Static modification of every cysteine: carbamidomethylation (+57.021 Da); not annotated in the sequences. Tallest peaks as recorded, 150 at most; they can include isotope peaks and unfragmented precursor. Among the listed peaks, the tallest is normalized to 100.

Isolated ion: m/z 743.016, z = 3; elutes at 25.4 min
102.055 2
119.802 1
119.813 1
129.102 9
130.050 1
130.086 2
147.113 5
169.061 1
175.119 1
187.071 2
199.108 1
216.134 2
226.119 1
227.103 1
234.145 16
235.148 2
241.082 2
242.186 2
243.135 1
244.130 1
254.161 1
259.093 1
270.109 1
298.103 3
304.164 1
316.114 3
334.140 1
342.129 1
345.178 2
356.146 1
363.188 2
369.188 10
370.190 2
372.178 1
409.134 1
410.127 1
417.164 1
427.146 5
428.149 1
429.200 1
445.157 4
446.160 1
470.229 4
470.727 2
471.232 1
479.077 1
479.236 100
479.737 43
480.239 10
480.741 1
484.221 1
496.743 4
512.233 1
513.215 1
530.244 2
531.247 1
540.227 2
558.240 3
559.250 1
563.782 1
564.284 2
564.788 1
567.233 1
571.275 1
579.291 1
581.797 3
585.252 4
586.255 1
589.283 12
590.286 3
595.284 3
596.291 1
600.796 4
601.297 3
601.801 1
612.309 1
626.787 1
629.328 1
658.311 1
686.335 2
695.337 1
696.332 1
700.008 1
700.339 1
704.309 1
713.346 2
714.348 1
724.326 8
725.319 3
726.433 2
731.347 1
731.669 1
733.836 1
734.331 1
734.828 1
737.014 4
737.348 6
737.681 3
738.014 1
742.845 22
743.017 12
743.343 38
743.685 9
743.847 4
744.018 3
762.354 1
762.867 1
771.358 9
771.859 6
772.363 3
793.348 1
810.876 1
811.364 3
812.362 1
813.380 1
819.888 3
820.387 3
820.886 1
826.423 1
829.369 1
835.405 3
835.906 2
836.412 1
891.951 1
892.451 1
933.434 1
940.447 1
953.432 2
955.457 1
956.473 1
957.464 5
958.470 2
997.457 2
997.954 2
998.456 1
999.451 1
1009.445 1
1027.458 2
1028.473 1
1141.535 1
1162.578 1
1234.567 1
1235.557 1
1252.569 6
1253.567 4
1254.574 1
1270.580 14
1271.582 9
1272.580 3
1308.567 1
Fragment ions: y1+ +K (147.113), y2+ +S (234.145), y3+ +E (363.188), y5+ +PE (589.283), y6+ +D (704.309), y8+ +PR (957.464), y8++ (479.236), y10++ +KD (600.796), y11++ +D (658.311), y13++ +PE (771.358), y14++ +K (835.405), y15++ +L (891.951), y16++ +E (956.473), b2+ +EG (187.071), b3+ +E (316.114), b4+ +E (445.157), b5+ +L (558.240), b6+ +K (686.335), b9+ +PED (1027.458), b11+ +KD (1270.580), b14++ +PRD (819.888), b17++ +PEE (997.457), y1-H2O+ (129.102), y1-NH3+ (130.086), y2-H2O+ (216.134), y3-H2O+ (345.178), y5-H2O+ (571.275), y8-H2O++ (470.229), y13-H2O++ (762.354), b2-H2O+ (169.061), b3-H2O+ (298.103), b4-H2O+ (427.146), b5-H2O+ (540.227), b9-H2O+ (1009.445), b11-H2O+ (1252.569), b11-H2O++ (626.787), b14-H2O++ (810.876), b14-NH3++ (811.364), a1+ (102.055), a4+ (417.164), a5+ (530.244), precursor-H2O+++ (737.014), precursor+++ (743.017), int PE-CO (199.108), int PE (227.103), int EE-H2O (241.082), int LK (242.186), int EL (243.135), int DK (244.130), int PR (254.161), int EE (259.093), int PED (342.129), int PEE (356.146), int DPR (369.188), int EEL (372.178), int GEEL (429.200), int PEDKD (585.252), int PRDPE (595.284), int PRDPEE (724.326), y2+ iso1 (235.148), int DPR iso1 (370.190), b4-H2O+ iso1 (428.149), b4+ iso1 (446.160), y8-H2O++ iso1 (470.727), y8-H2O++ iso2 (471.232), y8++ iso1 (479.737), y8++ iso2 (480.239), y8++ iso3 (480.741), a5+ iso1 (531.247), int PEDKD iso1 (586.255), y5+ iso1 (590.286), int PRDPE iso1 (596.291), y10++ iso1 (601.297), y10++ iso2 (601.801), precursor-H2O+++ iso1 (737.348), precursor-H2O+++ iso2 (737.681), precursor-H2O+++ iso3 (738.014), y13++ iso1 (771.859), y13++ iso2 (772.363), b14++ iso1 (820.387), b14++ iso2 (820.886), y14++ iso1 (835.906), y14++ iso2 (836.412), y15++ iso1 (892.451), y8+ iso1 (958.470), b17++ iso1 (997.954), b17++ iso2 (998.456), b11-H2O+ iso1 (1253.567), b11-H2O+ iso2 (1254.574), b11+ iso1 (1271.582), b11+ iso2 (1272.580)
Leading candidate: EGEELKPEDKDPRDPEESK - 99%
Mods: none | Explained intensity: 75% | Bonds covered: 13 of 18 | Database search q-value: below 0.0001 | Source protein: Neuroendocrine secretory protein 55 (GNAS, O95467) | Protein positions: 190-208 | Neutral mass: 2226.026 Da

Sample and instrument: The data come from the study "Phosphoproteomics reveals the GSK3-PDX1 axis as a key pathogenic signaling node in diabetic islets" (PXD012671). The study's record names Homo sapiens and Mus musculus. Sample conditions: material: pancreatic islets. The protein sample was treated with trypsin for digestion. Spectra from Q Exactive, fragmentation method HCD.